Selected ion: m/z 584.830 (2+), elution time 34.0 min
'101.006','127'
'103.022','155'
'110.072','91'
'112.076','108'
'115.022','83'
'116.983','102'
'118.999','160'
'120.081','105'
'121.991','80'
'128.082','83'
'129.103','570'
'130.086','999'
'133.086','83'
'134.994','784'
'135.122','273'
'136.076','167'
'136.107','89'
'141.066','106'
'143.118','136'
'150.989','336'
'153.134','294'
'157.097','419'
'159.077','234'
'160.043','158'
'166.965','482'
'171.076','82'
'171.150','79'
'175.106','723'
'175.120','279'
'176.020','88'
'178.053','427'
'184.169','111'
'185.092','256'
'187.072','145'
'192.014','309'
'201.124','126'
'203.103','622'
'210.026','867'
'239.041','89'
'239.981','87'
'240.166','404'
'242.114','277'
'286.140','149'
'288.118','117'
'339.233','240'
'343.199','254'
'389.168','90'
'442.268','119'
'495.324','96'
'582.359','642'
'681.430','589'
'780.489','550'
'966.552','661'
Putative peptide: TTGEVVSGVVSK(+6.02) (99%)
Modifications: a heavy SILAC label on K12
Explained intensity: 43%
Bond coverage: 8 of 11
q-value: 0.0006
Source protein: Cytoskeleton-associated protein 5 (Ckap5, A2AGT5)
Position in protein: 85-96
Taxon: Mus musculus
Measured neutral mass: 1167.645 Da
Annotation:
135.122,y1-H2O+
136.107,y1-NH3+
153.134,y1+
175.106,a2+
185.092,b2-H2O+
203.103,b2+
240.166,y2+
242.114,b3-H2O+
286.140,internal GEV
288.118,internal TGE
339.233,y3+
343.199,internal VVSG
389.168,b4+
495.324,y5+
582.359,y6+
681.430,y7+
780.489,y8+
966.552,y10+

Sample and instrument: The sample was obtained from Mus musculus. Recorded for this sample: material: embryonic stem cells; silac mix: Tet1 FLAG IP (light) vs empty vector IP (heavy). Proteins were cut into peptides with trypsin. Which instrument and fragmentation? LTQ Orbitrap Velos and HCD.